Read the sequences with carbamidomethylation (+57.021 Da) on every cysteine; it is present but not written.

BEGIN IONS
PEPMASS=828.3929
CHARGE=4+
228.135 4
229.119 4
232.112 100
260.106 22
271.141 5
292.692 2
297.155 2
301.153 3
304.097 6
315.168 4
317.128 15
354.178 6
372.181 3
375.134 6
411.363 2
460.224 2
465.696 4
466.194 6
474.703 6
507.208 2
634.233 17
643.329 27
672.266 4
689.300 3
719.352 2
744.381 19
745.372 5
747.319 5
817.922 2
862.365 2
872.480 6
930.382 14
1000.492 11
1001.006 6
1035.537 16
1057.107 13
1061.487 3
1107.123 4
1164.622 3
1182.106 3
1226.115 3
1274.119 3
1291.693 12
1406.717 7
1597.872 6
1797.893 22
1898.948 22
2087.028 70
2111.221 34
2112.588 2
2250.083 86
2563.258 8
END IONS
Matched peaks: {"643.33": "y5", "744.38": "y6", "872.48": "y7", "1035.54": "y8", "1291.69": "y10", "1406.72": "y11", "817.92": "y13^2", "1797.89": "y14", "1898.95": "y15", "1000.49": "y16^2", "2087.03": "y17", "2250.08": "y18", "260.11": "b2", "317.13": "b3", "634.23": "b6", "747.32": "b7", "1061.49": "b10", "1274.12": "y21-NH3^2", "930.38": "b9-H2O", "232.11": "a2", "228.14": "LN internal", "229.12": "EV internal", "297.16": "LNS-H2O internal", "304.10": "GMD internal", "315.17": "LNS internal", "375.13": "GMDA internal", "507.21": "YEVD internal"}
Hits:
- CVGMDALNSLYSTTYEVDQKYKTPYHAR - 99%
Calculated mass: 3309.5434 Da
Explained intensity: 79%
Measured neutral mass: 3309.542 Da

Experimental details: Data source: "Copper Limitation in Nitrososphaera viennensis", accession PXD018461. Species: Nitrososphaera viennensis EN76. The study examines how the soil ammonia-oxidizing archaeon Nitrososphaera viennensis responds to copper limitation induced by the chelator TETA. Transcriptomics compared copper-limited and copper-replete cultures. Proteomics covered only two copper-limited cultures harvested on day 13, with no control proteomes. Sample details: strain: EN76; material: cells; treatment: copper limitation (TETA chelator); time: 13 days; extract: TRIzol protein extract. The proteins had been digested by trypsin. Which instrument? Q Exactive Plus. Where isotope peaks gave a fragment's charge, it was converted to its singly charged m/z.